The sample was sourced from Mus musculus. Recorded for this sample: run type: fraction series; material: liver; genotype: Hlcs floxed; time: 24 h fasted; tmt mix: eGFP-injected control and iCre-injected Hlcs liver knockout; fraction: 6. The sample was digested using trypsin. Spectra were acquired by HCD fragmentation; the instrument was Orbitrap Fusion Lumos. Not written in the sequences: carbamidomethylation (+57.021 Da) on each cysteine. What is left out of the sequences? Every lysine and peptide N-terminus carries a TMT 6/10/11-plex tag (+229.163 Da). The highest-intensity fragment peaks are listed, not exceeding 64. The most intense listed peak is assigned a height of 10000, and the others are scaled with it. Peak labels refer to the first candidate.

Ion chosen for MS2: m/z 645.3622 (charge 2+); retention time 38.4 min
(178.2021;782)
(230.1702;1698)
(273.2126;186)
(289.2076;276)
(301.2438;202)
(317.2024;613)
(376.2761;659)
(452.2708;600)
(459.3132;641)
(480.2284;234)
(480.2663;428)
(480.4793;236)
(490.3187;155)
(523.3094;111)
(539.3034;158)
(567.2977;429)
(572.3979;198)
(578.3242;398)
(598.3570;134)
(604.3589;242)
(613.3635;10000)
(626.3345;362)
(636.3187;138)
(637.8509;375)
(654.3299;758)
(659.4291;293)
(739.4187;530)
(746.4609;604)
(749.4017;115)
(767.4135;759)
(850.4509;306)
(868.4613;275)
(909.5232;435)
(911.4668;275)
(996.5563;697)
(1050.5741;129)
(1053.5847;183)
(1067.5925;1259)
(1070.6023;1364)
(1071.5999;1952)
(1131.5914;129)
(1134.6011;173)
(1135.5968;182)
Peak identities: intact tag (230.1702); a1 (289.2076); b1 (317.2024); y1 (376.2761); a2 (452.2708); y2-64 (459.3132); b2 (480.2663); y2 (523.3094); a3 (539.3034); b3 (567.2977); y3-64 (572.3979); precursor-64(2+) (613.3635); a4 (626.3345); b4-18 (636.3187); b4 (654.3299); y4-64 (659.4291); a5 (739.4187); y5-64 (746.4609); b5-18 (749.4017); b5 (767.4135); b6-64 (850.4509); y6-64 (909.5232)
Interpretation: SYSSLM(+15.99)K
P(correct): 80%
Other candidates: SSYSLM(+15.99)K - 15%
More than one peptide fits the precursor and some of the fragments.